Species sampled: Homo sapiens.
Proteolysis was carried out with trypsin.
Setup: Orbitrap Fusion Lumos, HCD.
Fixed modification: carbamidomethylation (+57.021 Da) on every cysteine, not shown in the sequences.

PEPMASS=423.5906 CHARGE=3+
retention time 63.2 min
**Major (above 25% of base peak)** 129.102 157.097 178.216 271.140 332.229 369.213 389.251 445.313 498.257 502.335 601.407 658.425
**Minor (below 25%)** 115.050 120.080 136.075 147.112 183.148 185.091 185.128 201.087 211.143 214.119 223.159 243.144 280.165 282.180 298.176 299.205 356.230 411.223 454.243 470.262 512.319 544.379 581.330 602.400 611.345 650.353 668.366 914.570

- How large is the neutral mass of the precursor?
  Subtract 1.00728 from the m/z and multiply the result by 3: 1267.750 Da.

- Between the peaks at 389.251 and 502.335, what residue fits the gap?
  The match is leucine or isoleucine (L/I): gap 113.084, residue mass 113.084.

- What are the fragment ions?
  147.112: y1
389.251: y2
502.335: y3
601.407: y4
658.425: y5
185.091: b2
298.176: b3
369.213: b4
498.257: b5
611.345: b6
668.366: b7
129.102: y1-18
280.165: b3-18
650.353: b7-18
157.097: a2
470.262: a5
183.148: int PL-28
185.128: int LA
201.087: int AE
211.143: int PL
282.180: int PLA
356.230: int LK[+114.0429]
411.223: int PLAE
512.319: int GVLK[+114.0429]
581.330: int PLAELG

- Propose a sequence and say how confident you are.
  SPLAELGVLK[+114.0429]K
Assignment confidence: almost certain
Competing matches: none

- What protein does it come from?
  DNA excision repair protein ERCC-6-like (ERCC6L, Q2NKX8), residues 399 to 409.

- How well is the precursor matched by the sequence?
  Calculated m/z 423.5906 implies an error of 0.0 ppm.

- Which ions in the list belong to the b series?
  b2, b3, b4, b5, b6 and b7.

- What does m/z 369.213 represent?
  Identity of m/z 369.213: b4 - the first 4 residues (SPLA), charge 1+.